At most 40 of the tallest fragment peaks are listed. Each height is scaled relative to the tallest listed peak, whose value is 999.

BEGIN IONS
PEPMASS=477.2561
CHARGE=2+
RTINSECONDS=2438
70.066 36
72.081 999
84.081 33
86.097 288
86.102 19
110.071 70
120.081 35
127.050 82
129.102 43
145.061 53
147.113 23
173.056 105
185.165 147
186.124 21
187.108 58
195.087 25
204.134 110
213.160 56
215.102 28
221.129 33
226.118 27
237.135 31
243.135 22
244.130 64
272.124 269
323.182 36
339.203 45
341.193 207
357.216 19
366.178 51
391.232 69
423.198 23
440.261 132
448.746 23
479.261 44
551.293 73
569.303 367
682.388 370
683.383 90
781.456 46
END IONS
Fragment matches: y1 at 147.113, y2 at 204.134, y3 at 341.193, y5 at 569.303, y1-H2O at 129.102, y2-H2O at 186.124, y2-NH3 at 187.108, y3-H2O at 323.182, y5-H2O at 551.293, internal PSS at 272.124, internal LDH at 366.178, internal LDHG at 423.198, imm P at 70.066, imm K-NH3 at 84.081, imm L/I at 86.097, imm H at 110.071
Assignment: LPSSLDHGK
Probability correct: 0.95
Modifications: none
Chemical formula: C41H68N12O14
Theoretical neutral mass: 952.4978 Da
Matched intensity: 40%
Backbone bonds with an ion: 4 of 8
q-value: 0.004
Species: Bos taurus
Precursor neutral mass: 952.498 Da

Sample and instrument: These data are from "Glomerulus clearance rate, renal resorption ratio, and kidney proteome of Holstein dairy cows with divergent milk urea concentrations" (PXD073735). Sampled organism(s): Bos taurus. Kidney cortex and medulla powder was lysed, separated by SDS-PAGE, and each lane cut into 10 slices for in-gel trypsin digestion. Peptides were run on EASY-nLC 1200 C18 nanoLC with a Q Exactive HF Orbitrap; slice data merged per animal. Sample conditions: strain: German Holstein; material: kidney cortex and medulla; medium: total mixed ration, 15% crude protein. For digestion, trypsin was used. The mass spectrometer used for acquisition was Q Exactive HF.